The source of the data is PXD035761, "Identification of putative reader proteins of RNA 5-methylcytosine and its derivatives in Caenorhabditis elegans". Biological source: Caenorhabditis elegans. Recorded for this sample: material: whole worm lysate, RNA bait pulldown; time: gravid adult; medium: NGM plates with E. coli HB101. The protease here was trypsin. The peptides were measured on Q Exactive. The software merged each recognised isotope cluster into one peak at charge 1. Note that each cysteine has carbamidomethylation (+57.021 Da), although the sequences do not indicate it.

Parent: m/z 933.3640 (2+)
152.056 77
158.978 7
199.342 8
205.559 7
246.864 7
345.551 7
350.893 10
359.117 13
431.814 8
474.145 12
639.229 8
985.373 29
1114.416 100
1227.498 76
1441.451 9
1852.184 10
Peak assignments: 985.37 = y8; 1114.42 = y9 +E; 1227.50 = y10 +I; 639.23 = b6; 359.12 = b4-H2O; 474.15 = b5-H2O
Sequence: SSSDDFIESDDNEDYK (low)
Observed mass: 1864.713 Da